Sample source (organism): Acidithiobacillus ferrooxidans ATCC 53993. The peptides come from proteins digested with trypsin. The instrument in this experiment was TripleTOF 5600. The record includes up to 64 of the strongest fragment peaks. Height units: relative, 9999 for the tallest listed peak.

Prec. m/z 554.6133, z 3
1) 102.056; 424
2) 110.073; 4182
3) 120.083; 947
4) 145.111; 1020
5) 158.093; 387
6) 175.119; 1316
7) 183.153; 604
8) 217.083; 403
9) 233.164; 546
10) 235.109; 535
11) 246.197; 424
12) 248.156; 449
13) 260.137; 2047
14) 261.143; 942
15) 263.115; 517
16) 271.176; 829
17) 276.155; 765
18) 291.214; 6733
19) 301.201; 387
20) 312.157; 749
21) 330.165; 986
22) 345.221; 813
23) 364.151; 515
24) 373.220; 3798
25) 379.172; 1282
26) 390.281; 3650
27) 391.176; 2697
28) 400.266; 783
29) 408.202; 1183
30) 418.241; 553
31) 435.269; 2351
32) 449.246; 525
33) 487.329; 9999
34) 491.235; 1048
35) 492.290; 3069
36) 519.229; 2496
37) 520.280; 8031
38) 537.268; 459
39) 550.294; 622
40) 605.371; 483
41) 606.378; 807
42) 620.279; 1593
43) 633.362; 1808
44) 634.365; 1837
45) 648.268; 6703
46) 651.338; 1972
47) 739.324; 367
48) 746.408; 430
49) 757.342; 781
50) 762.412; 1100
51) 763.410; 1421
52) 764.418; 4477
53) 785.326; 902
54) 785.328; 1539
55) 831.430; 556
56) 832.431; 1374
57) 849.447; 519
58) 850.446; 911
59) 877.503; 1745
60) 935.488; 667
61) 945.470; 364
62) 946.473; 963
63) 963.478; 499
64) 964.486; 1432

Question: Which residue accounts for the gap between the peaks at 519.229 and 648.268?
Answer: A gap of 129.039 fits glutamate (E), residue mass 129.043.

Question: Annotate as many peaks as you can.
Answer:
b4	648.268
y6	764.418
immonium H	110.073
b2	391.176
b3	519.229
y3	435.269
y5	651.338
y7	877.503
a4	620.279
b5	785.328
y1	175.119
a3	491.235
internal LTD	330.165
immonium F	120.083
y2-NH3	271.176
y4	550.294
y3-NH3	418.241
a1	248.156
y6-H2O	746.408
y1-NH3	158.093

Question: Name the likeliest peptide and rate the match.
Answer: [iTRAQ4plex]-MDQEHILTDFLR
Chance of being right: 99%
Likely interfering peptide: [iTRAQ4plex]-DLFLESNPIPVK[iTRAQ4plex] (3+, m/z 553.99): y1 291.214, y2 390.281, y3 487.329, b3 520.280, b4 633.362, b5 762.412, b7 963.478